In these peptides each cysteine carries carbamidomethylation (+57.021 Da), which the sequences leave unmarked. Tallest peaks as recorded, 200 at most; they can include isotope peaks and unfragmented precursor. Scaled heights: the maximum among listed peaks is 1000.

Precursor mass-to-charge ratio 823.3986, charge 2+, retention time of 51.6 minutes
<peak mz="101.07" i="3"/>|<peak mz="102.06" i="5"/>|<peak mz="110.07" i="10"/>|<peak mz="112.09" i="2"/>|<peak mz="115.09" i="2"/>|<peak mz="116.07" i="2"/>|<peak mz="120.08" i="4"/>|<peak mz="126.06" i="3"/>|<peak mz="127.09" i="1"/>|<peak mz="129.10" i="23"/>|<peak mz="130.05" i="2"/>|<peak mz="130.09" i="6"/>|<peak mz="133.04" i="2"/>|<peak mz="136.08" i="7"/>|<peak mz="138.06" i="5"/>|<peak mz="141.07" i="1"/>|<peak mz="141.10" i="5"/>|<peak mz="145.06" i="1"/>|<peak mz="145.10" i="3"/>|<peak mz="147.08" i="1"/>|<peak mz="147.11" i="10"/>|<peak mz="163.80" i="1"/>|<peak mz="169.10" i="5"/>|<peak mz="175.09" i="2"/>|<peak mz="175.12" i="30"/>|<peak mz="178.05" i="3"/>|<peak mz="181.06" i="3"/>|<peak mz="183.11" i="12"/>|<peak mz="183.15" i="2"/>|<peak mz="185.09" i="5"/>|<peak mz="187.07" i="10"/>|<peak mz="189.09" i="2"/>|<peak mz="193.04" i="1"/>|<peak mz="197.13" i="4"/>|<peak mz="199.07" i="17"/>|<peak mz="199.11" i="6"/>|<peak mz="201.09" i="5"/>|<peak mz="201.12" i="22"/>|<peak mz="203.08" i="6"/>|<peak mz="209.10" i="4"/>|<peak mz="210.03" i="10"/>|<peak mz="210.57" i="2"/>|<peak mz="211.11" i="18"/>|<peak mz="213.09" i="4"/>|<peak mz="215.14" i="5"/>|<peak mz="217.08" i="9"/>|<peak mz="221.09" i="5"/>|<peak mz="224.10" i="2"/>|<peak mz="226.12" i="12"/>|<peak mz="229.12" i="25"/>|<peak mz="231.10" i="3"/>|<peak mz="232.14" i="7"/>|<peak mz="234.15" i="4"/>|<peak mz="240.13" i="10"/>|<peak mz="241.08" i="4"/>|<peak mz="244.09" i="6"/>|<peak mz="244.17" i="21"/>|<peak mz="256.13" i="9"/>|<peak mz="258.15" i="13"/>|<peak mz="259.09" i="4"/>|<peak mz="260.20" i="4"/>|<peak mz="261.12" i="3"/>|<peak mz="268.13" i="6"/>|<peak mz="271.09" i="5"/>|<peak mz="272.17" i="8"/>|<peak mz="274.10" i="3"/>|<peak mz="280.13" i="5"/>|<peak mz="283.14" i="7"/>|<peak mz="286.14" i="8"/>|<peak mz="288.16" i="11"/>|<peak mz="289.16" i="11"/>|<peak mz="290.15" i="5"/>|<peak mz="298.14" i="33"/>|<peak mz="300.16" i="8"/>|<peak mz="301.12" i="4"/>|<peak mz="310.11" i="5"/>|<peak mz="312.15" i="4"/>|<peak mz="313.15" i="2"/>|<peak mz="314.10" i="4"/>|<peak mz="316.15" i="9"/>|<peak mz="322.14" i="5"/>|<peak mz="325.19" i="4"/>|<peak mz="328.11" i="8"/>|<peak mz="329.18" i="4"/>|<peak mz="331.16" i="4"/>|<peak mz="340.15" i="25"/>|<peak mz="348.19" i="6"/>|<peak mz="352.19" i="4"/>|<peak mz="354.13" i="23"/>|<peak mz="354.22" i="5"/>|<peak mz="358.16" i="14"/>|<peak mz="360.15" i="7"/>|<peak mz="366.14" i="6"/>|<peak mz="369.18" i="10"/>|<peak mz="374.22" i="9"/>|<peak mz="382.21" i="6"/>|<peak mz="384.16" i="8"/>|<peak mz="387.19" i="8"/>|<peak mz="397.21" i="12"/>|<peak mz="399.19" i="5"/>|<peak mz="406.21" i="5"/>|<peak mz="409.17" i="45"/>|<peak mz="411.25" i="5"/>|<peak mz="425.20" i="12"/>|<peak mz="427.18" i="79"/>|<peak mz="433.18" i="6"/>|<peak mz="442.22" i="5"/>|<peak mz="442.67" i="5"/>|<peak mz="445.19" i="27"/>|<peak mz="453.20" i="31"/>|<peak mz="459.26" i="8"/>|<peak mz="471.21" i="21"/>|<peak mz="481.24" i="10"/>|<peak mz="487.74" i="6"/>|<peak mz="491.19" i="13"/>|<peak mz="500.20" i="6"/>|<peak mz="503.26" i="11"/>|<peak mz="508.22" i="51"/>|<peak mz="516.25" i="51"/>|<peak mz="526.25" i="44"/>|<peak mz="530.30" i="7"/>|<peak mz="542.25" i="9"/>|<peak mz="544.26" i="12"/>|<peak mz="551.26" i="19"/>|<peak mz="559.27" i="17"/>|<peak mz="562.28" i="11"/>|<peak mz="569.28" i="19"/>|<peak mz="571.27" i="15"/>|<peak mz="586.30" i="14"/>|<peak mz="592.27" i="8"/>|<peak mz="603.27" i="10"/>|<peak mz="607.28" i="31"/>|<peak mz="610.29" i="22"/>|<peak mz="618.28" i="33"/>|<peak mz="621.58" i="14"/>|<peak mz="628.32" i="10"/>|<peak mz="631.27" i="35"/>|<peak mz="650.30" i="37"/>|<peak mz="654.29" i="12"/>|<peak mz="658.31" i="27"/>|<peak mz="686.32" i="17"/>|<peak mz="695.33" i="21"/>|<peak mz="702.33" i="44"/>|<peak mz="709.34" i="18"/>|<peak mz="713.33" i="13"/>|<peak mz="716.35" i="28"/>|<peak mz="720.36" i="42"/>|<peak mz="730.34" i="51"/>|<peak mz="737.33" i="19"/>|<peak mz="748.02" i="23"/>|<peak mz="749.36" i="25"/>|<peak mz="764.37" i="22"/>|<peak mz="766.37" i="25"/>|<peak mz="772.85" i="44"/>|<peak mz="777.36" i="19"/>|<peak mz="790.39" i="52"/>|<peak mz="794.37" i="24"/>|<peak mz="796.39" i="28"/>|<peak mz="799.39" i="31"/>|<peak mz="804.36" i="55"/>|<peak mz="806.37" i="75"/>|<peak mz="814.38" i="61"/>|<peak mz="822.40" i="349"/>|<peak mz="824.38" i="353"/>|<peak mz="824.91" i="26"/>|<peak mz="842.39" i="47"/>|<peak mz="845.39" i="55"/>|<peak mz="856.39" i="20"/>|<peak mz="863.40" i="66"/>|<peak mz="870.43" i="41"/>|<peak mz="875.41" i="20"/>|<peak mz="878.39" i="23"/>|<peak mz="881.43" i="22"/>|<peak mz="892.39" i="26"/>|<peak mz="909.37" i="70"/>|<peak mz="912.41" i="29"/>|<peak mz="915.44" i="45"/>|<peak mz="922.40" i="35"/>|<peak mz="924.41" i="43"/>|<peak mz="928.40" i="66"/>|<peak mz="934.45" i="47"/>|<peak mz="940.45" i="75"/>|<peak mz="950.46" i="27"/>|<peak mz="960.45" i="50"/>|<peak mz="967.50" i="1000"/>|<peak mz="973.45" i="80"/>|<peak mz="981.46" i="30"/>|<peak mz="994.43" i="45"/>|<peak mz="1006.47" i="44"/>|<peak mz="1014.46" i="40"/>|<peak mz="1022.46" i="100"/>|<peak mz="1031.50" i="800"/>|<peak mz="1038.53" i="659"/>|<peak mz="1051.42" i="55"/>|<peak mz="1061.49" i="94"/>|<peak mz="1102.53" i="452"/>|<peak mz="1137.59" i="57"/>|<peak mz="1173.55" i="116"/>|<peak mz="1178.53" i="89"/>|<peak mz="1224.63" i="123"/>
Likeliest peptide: EVESVAPANVM(+15.99)EQAR
Posterior probability: 99%
Intensity explained: 51%
Cleavages seen: 12 of 14
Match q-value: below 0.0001
Protein's organism: Toxoplasma gondii
Residues the ladder does not order: E1-V2, Q13-A14
Annotated peaks:
101.07  Imm-Q
102.06  a1
112.09  Imm-R-NH3
175.12  y1
201.12  a2
211.11  b2-H2O
229.12  b2
240.13  int APA
258.15  int SVA
298.14  int VES-H2O
316.15  int VES
340.15  b3-H2O
358.16  b3
374.22  y3
382.21  int PANV
427.18  b4-H2O
445.19  b4
503.26  y4
516.25  y9^2
526.25  b5-H2O
544.26  b5
586.30  y5-CH4SO
650.30  y5
709.34  y13^2
749.36  y6
814.38  precursor-H2O^2
845.39  y7-H2O
863.40  y7
934.45  y8
967.50  y9-CH4SO
1014.46  y9-NH3
1031.50  y9
1038.53  y10-CH4SO
1102.53  y10
1137.59  y11-CH4SO
1224.63  y12-CH4SO

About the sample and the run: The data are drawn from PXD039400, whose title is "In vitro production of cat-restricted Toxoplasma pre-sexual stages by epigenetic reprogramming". Species in the dataset: Homo sapiens and Toxoplasma gondii RH. The sample: strain: RH AP2XII-1 mAID / AP2XI-2 mAID; material: infected human foreskin fibroblast cells; genotype: AP2XII-1 and AP2XI-2 conditional double knockdown (auxin-inducible degron); treatment: indole-3-acetic acid (AP2 depletion); time: 48 h; medium: DMEM with 10% fetal bovine serum. Digestion protease: trypsin. Mass spectrometer used: Q Exactive HF.